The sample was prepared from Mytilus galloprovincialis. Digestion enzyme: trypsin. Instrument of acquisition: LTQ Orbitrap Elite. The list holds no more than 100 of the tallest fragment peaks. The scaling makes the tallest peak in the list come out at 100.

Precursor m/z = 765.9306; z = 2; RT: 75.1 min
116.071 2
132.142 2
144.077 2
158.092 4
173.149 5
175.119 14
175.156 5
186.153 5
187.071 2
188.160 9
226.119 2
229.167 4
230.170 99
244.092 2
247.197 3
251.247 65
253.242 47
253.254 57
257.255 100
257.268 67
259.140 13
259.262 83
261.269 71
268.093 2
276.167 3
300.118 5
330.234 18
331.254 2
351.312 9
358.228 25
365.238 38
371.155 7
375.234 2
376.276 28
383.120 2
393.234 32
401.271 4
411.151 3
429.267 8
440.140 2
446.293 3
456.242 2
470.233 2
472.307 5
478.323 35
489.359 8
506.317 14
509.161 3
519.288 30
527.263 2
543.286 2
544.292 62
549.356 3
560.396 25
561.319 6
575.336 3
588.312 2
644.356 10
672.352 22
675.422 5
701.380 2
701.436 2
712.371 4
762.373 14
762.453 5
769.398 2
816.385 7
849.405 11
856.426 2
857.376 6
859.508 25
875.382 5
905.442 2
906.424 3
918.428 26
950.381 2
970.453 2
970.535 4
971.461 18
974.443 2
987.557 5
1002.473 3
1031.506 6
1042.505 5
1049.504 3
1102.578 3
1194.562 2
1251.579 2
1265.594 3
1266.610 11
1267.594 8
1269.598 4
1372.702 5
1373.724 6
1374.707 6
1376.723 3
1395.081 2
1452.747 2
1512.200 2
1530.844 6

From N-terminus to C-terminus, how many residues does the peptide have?
Residues: 10.

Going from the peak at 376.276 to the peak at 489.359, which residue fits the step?
The spacing of 113.083 matches leucine or isoleucine (L/I), whose residue mass is 113.084.

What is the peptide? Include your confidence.
(+229.16)-QADQPSDAIK(+229.16) (very strong, 99%)

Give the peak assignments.
mz,ion
230.170,tag ion
300.118,internal PSD
330.234,a(1)
358.228,b(1)
371.155,internal PSDA
376.276,y(1)
401.271,a(2)
429.267,b(2)
489.359,y(2)
527.263,b(3)-NH3
543.286,y(8)-NH3++
544.292,b(3)
560.396,y(3)
644.356,a(4)
672.352,b(4)
675.422,y(4)
762.453,y(5)
769.398,b(5)
856.426,b(6)
859.508,y(6)
970.535,y(7)-NH3
971.461,b(7)
987.557,y(7)
1042.505,b(8)
1530.844,precursor

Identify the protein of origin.
Ras-related protein Rab-35 (MGAL_10B049408, A0A8B6G941), residues 179 to 188.